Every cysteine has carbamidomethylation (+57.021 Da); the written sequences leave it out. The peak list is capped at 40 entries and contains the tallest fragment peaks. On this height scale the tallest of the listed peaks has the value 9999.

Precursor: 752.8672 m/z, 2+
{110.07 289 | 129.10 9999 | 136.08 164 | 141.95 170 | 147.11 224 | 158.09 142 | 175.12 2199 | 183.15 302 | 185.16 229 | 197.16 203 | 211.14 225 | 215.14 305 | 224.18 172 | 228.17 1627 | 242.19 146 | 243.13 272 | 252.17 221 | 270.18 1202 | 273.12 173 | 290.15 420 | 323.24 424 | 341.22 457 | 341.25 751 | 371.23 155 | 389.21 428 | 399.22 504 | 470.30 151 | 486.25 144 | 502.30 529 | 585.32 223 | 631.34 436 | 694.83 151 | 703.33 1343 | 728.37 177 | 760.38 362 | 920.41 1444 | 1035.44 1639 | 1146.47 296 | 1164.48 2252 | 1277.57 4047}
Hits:
* VKLEDCEEIVDR (high)
Chemical formula: C62H105N17O24S | Monoisotopic mass: 1503.7239 Da | Precursor error: -2.7 ppm | Matched intensity: 59% | Bond coverage: 11 of 11 | Observed mass: 1503.720 Da | Residues the ladder does not order: none
Labelled peaks:
1277.57	y10
1164.48	y9
175.12	y1
1035.44	y8
228.17	b2
920.41	y7
703.33	y11^2
341.25	b3
502.30	y4
631.34	y5
389.21	y3
323.24	b3-18
290.15	y2
760.38	y6
215.14	LE-28 internal
1146.47	y9-18
243.13	LE internal
211.14	b2-17
585.32	b5
273.12	y2-17
371.23	KLE internal
470.30	b4
694.83	y11-17^2
242.19	KL internal
486.25	KLED internal
158.09	y1-17

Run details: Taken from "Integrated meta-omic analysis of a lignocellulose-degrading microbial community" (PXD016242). Sample conditions: organism: SEM1b microbial consortium (Ruminiclostridium thermocellum, Coprothermobacter proteolyticus, Methanothermobacter thermautotrophicus and others); material: cells from culture; medium: spruce cellulose medium; time: 18 h. Proteolysis: trypsin. The mass spectrometer used was Q Exactive, with HCD as the fragmentation method.